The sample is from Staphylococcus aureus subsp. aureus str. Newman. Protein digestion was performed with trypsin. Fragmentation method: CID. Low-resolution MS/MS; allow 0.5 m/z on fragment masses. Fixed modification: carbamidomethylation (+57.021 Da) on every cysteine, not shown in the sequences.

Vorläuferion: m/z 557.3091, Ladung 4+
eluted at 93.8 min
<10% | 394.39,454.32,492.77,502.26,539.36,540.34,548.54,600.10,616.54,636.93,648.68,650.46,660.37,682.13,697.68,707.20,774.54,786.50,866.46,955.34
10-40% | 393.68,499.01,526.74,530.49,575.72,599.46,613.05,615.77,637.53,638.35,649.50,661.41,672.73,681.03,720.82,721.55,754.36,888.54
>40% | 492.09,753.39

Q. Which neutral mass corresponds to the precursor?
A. 2225.207 Da. Working: subtract the proton mass 1.00728 from the m/z, then multiply by 4.

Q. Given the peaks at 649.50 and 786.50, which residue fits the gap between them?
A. A gap of 137.00 fits histidine (H), residue mass 137.06.

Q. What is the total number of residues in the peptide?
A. Its length is 18 residues.

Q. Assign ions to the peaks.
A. 502.26 -> y4, 649.50 -> y5 +F, 786.50 -> y6 +H, 499.01 -> y8++ +PI, 613.05 -> y10++ +DI, 681.03 -> y11++ +K[Label:13C(6)15N(2)], 492.09 -> y12+++ +L, 753.39 -> b6, 866.46 -> b7 +L, 615.77 -> b10++ +K[Label:13C(6)15N(2)]DI, 720.82 -> b12++ +PI, 955.34 -> b16++, 650.46 -> y5 isotope, 754.36 -> b6 isotope

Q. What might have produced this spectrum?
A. LR[Label:13C(6)15N(4)]ENDDLK[Label:13C(6)15N(2)]DIPIHFAIYK[Label:13C(6)15N(2)]
ID confidence: very strong, 99%

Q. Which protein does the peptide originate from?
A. CamS sex pheromone cAM373 (camS, A0A0H3KHJ9), residues 232 to 249.

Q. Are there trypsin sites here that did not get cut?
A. It has none.

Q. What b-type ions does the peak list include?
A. b6, b7, b10, b12 and b16.